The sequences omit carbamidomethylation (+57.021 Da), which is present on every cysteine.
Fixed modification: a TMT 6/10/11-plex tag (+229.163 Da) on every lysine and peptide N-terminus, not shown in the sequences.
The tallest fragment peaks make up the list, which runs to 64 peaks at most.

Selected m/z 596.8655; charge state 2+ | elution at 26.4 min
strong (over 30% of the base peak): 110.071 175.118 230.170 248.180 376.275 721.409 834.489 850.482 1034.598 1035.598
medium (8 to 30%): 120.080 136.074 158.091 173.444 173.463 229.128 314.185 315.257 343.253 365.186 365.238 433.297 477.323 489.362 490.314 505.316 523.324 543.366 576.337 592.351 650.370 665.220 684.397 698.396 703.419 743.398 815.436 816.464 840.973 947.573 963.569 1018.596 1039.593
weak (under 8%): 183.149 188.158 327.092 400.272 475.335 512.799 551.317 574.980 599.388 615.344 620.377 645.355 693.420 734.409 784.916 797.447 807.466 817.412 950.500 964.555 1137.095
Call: LGSYALIAR (near certain, 99%)
PTMs: only the fixed ones | Chemical formula: C52[13C]4H94N13[15N]O14 | Theoretical neutral mass: 1191.7178 Da | Matched intensity: 38% | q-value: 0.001 | Precursor neutral mass: 1191.716 Da | Order not fixed by the main ion series: S3-Y4
Ions assigned: y1 (175.118); y5 (543.366); y8 (850.482); b1 (343.253); b2 (400.272); b4 (650.370); b5 (721.409); b6 (834.489); b7 (947.573); b8 (1018.596); y1-NH3 (158.091); y2-NH3 (229.128); a1 (315.257); immonium Y (136.074); tag ion (230.170)

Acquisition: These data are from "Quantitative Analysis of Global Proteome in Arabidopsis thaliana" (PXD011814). The sample derives from Arabidopsis thaliana. Digested with trypsin. The fragmentation method was HCD, and the measurements were made on Q Exactive.